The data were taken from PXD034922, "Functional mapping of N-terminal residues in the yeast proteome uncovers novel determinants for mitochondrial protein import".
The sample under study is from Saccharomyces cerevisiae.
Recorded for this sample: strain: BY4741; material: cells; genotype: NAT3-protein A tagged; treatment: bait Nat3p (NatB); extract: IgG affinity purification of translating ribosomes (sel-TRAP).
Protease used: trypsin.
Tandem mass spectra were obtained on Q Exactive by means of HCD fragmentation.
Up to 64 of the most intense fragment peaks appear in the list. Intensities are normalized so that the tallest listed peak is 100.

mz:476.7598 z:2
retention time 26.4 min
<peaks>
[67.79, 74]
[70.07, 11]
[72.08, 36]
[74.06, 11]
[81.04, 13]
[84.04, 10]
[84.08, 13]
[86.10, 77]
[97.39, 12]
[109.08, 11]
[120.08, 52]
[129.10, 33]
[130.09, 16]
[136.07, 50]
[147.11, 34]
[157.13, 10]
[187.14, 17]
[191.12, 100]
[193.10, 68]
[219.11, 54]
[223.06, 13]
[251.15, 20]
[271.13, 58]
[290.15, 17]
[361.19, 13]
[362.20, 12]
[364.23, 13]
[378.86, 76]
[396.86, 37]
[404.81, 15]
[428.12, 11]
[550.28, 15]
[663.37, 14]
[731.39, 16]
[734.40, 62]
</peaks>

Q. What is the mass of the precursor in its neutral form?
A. That works out to 951.505 Da: (m/z − 1.00728) × 2.

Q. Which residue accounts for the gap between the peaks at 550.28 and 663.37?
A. A gap of 113.09 fits leucine or isoleucine (L/I), residue mass 113.08.

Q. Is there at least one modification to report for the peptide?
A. No.

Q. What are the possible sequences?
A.
- AFALSTSQK (very high, 99%)

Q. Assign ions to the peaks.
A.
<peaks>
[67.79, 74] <?>
[70.07, 11] <?>
[72.08, 36] <?>
[74.06, 11] <Imm-T>
[81.04, 13] <?>
[84.04, 10] <Imm-Q-NH3>
[84.08, 13] <Imm-K-NH3>
[86.10, 77] <Imm-L/I>
[97.39, 12] <?>
[109.08, 11] <?>
[120.08, 52] <Imm-F>
[129.10, 33] <y1-H2O>
[130.09, 16] <y1-NH3>
[136.07, 50] <?>
[147.11, 34] <y1>
[157.13, 10] <?>
[187.14, 17] <?>
[191.12, 100] <a2>
[193.10, 68] <?>
[219.11, 54] <b2>
[223.06, 13] <?>
[251.15, 20] <?>
[271.13, 58] <?>
[290.15, 17] <b3>
[361.19, 13] <?>
[362.20, 12] <y3>
[364.23, 13] <?>
[378.86, 76] <?>
[396.86, 37] <?>
[404.81, 15] <?>
[428.12, 11] <?>
[550.28, 15] <y5>
[663.37, 14] <y6>
[731.39, 16] <?>
[734.40, 62] <y7>
</peaks>

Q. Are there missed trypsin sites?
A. None present.